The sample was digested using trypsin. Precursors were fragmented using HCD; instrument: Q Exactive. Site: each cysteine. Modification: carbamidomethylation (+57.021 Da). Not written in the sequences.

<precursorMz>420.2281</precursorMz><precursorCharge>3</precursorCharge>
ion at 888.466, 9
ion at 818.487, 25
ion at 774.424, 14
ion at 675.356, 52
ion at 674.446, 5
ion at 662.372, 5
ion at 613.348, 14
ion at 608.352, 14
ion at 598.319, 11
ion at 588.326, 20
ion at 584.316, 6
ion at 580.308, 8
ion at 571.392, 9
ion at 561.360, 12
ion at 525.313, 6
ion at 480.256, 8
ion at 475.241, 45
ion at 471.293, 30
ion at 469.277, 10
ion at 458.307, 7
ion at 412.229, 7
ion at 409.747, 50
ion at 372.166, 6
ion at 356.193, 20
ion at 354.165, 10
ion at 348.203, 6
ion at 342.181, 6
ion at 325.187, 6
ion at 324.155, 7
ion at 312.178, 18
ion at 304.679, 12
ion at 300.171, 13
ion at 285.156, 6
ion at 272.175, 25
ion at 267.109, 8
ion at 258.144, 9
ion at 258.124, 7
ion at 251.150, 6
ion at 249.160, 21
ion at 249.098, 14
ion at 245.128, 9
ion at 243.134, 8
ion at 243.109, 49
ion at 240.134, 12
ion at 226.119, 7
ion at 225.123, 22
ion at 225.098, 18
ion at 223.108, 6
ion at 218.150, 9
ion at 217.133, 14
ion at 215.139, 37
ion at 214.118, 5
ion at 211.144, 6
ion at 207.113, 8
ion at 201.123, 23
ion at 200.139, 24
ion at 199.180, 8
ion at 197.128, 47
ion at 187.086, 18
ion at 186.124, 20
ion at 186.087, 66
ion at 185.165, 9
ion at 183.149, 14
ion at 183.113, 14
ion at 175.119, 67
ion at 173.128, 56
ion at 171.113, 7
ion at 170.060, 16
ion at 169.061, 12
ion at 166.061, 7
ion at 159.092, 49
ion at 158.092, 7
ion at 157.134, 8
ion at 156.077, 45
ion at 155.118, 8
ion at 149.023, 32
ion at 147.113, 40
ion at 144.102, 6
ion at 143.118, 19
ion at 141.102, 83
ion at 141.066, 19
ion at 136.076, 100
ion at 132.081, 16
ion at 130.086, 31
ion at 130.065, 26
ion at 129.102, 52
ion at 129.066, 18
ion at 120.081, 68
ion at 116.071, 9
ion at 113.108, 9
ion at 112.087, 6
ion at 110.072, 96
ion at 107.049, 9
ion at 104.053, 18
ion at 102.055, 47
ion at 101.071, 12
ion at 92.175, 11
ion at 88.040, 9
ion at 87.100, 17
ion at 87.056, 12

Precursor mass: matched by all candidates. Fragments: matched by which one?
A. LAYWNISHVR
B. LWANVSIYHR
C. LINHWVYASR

The answer is B, LWANVSIYHR. The b and y ion matches total 1 for A, 10 for B and 1 for C.

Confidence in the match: high
Peak labels: 87.06 = imm(N), 110.07 = imm(H), 112.09 = imm(R-NH3), 136.08 = imm(Y), 158.09 = y1-NH3, 159.09 = imm(W), 175.12 = y1, 272.18 = a2, 285.16 = internal ANV, 300.17 = b2, 312.18 = y2, 372.17 = internal WAN, 475.24 = y3, 480.26 = y8²⁺, 584.32 = b5, 588.33 = y4, 675.36 = y5, 774.42 = y6, 888.47 = y7